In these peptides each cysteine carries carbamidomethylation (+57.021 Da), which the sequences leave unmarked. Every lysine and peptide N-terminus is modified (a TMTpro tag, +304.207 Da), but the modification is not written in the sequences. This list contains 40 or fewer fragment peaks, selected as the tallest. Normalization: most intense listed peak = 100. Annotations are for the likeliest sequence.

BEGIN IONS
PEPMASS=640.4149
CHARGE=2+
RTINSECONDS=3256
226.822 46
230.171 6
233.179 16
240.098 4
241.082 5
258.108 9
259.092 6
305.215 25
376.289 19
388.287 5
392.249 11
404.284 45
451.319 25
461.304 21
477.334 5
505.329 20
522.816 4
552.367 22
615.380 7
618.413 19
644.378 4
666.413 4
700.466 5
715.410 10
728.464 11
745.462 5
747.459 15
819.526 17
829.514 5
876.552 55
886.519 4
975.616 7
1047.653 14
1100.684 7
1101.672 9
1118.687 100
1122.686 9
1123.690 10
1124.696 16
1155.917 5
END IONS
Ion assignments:
451.319  y1
552.367  y2
819.526  y5
876.552  y6
404.284  b1
461.304  b2
615.380  b4
728.464  b5
829.514  b6
376.289  a1
700.466  a5
305.215  intact tag
Proposed peptide: VGPGLTK
How sure: almost certain, 99%
Modifications: only the fixed ones; Chemical formula: C46[13C]14H104N10[15N]4O15; Theoretical neutral mass: 1278.8157 Da; Precursor mass error: -0.3 ppm; Bonds covered: 5 of 6; Organism: Bdellovibrio bacteriovorus; Precursor neutral mass: 1278.815 Da

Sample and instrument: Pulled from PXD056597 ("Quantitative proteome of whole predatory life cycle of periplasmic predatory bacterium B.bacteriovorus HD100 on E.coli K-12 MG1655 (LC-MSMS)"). Taxonomy: Bdellovibrio bacteriovorus HD100. Recorded for this sample: strain: HD100 and K-12 MG1655; material: cell pellet; genotype: wild type; medium: Ca/HEPES buffer. The digest was prepared with trypsin. Source instrument: Orbitrap Fusion Lumos.